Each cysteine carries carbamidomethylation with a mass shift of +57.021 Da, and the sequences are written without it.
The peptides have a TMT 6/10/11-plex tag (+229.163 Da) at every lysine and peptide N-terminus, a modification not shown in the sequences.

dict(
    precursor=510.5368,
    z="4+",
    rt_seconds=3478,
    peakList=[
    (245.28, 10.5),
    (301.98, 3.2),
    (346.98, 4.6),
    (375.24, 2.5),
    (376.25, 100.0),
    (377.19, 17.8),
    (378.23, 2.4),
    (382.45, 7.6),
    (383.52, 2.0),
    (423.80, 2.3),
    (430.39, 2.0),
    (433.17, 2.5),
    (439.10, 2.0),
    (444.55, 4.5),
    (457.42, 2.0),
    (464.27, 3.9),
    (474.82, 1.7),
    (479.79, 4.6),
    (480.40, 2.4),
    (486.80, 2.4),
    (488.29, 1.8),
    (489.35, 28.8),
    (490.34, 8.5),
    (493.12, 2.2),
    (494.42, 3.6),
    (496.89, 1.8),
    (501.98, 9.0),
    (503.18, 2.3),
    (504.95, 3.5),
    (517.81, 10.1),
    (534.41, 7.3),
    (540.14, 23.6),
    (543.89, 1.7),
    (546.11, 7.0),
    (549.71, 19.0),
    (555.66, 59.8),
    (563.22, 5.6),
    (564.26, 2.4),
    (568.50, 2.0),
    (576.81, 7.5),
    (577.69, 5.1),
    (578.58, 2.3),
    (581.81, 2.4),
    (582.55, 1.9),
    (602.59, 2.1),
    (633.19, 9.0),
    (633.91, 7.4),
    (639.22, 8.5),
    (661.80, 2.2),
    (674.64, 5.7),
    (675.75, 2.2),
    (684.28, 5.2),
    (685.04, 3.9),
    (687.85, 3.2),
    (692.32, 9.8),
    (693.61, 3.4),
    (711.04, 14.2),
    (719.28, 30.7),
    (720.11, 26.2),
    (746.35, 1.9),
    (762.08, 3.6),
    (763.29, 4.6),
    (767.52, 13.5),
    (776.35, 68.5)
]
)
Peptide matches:
#1 AYVEANQM[+15.9949]LGDLIK (prob. 99%)
Protein match: Pyruvate carboxylase, mitochondrial (PC, P11498)
Position in protein: 893-906
Stretches of unproven order: A1-Y2, M8-L9, G10-D11
Annotated peaks:
* 376.25 = y1 +K
* 489.35 = y2 +I
* 245.28 = y2²⁺
* 517.81 = y7²⁺
* 581.81 = y8²⁺ +Q
* 639.22 = y9²⁺ +N
* 464.27 = b2 +AY
* 563.22 = b3 +V
* 692.32 = b4 +E
* 763.29 = b5 +A
* 633.19 = b9²⁺
* 719.28 = b11²⁺ +GD
* 776.35 = b12²⁺ +L
* 377.19 = y1 13C
* 490.34 = y2 13C
* 564.26 = b3 13C

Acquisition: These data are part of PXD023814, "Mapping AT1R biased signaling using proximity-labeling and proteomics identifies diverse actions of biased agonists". Biological source: Homo sapiens. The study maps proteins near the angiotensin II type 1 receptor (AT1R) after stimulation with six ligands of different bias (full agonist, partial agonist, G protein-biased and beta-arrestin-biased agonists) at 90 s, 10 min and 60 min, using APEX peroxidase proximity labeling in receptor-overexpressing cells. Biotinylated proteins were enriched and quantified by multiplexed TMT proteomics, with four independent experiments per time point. The sample: material: cells (streptavidin-enriched proximity-labeled proteins); genotype: doxycycline-inducible AT1R-APEX overexpression; extract: biotin-streptavidin enrichment; method: TMT multiplexed labeling, Orbitrap. Proteins were digested with trypsin. Fragmentation method: CID. The fragment scans are low resolution (about ±0.5 m/z).